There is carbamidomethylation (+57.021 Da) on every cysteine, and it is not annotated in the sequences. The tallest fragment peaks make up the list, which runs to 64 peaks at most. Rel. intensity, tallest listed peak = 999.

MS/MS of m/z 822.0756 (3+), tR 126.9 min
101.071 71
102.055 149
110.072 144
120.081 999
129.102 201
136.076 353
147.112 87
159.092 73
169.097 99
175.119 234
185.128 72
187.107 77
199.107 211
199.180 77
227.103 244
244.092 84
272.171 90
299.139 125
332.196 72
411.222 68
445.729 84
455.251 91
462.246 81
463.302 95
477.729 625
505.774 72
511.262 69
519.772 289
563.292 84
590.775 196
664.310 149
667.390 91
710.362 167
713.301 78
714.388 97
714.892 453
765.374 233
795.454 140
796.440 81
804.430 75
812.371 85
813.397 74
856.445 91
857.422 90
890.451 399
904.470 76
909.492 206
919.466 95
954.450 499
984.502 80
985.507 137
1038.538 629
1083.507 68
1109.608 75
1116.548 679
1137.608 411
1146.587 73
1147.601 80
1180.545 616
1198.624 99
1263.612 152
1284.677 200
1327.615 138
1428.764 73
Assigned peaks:
- 175.119: y1
- 462.246: y3
- 563.292: y4
- 710.362: y5
- 954.450: y7
- 477.729: y7++
- 1180.545: y9
- 590.775: y9++
- 1327.615: y10
- 664.310: y10++
- 463.302: b4
- 667.390: b6
- 795.454: b7
- 909.492: b8
- 455.251: b8++
- 1038.538: b9
- 519.772: b9++
- 1137.608: b10
- 1284.677: b11
- 890.451: y7-CH4SO
- 445.729: y7-CH4SO++
- 1116.548: y9-CH4SO
- 1263.612: y10-CH4SO
- 511.262: b9-NH3++
- 199.180: a2
- 1109.608: a10
- 199.107: internal PE-CO
- 227.103: internal PE
- 244.092: internal NE
- 101.071: immonium Q
- 102.055: immonium E
- 110.072: immonium H
- 120.081: immonium F
- 159.092: immonium W
ID: ILVHGFQNEVFPEPM(ox)FTWTR
Assignment confidence: very strong, 99%
PTMs: oxidation on M15
Chemical formula: C116H166N28O30S
Error: +0.2 ppm
Bond coverage: 12 of 19
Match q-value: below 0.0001
Taxon: Mus musculus
Measured neutral mass: 2463.205 Da

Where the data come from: The origin of the sample is Mus musculus. Sample conditions: genotype: wild type; material: forebrain; extract: integral membrane fraction (carbonate-extracted); time: adult. Cleavage enzyme: trypsin.